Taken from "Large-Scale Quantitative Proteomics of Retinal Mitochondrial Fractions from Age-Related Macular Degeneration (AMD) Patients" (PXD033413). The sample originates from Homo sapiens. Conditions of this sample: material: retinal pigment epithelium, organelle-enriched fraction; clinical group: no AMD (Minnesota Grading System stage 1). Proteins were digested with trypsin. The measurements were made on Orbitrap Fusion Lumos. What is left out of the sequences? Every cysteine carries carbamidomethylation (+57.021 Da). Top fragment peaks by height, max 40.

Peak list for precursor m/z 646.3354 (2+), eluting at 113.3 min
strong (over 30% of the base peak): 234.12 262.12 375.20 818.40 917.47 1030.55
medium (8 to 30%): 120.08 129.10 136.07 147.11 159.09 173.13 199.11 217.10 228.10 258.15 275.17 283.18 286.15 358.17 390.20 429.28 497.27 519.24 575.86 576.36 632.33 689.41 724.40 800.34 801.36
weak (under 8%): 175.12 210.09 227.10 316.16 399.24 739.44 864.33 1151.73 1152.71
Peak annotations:
* 234.12 = a2
* 917.47 = y7
* 262.12 = b2
* 375.20 = b3
* 818.40 = y6
* 1030.55 = y8
* 120.08 = imm F
* 632.33 = y5
* 519.24 = y4
* 275.17 = y2
* 390.20 = y3
* 258.15 = y2-NH3
* 286.15 = int. VW
* 129.10 = y1-H2O
* 147.11 = y1
* 159.09 = imm W
* 358.17 = b3-NH3
* 399.24 = int. IVW
ID: NFIVWLEDQK, 99%
Error: -3.6 ppm
Explained intensity: 71%
Bonds covered: 8 of 9
Source protein: RNA transcription, translation and transport factor protein (RTRAF, Q9Y224)
Taxon: Homo sapiens
Residues whose order the peaks leave open: N1-F2